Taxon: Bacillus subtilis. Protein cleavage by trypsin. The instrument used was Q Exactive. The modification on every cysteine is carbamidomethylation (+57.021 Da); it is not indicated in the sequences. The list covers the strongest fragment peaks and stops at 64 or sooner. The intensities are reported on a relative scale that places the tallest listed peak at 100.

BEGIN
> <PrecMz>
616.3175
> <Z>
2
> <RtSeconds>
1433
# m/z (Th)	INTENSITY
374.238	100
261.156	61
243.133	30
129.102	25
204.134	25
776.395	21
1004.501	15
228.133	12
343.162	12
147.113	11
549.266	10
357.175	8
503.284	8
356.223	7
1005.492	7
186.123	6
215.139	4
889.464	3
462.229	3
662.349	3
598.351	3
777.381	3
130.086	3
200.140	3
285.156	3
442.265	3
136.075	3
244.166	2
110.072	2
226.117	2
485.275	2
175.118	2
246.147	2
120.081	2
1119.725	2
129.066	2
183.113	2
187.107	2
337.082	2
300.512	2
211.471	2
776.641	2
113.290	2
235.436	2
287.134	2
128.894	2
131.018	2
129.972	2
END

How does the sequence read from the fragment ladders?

A neutral mass of 1230.620 Da follows from the precursor at m/z 616.3175 with charge 2+.

y ions, from the C-terminus, starting at water plus a proton (19.018):
y1 147.113: +128.095 = K
y2 261.156: +114.043 = N
y(n) 462.229: +201.073 = tentatively N + S, order unknown
y(n) 549.266: +87.037 = S
y(n) 662.349: +113.083 = L/I
y(n) 776.395: +114.046 = N
y(n) 1004.501: +228.106 = tentatively D + L/I, or E + V, or M + P, order unknown
Going from the last y ion to the whole peptide (MH+): 227.13 = tentatively A + R, or L/I + N, or Q + V, order unknown

b series from the N-terminal end, starting value H+ (1.007):
b(n) 129.066: +128.059 = tentatively Q, or A + G, order unknown
b(n) 228.133: +99.067 = V
b(n) 343.162: +115.029 = D

From b 343.162, y 776.395 and the neutral mass: 113.08 = L/I

Partial sequence: <gap 128.059>VDLNLS<gap 201.073>NK. I and L are not distinguished.

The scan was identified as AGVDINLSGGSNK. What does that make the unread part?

- AG: calculated 128.059, observed 128.059
- GGS: calculated 201.075, observed 201.073
The peptide's calculated mass is 1230.620 Da.

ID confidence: almost certain
Fragment assignments: 129.066 -> b2; 129.102 -> y1-H2O; 130.086 -> y1-NH3; 147.113 -> y1; 200.140 -> a3; 228.133 -> b3; 261.156 -> y2; 343.162 -> b4; 462.229 -> y5; 549.266 -> y6; 662.349 -> y7; 776.395 -> y8; 1004.501 -> y10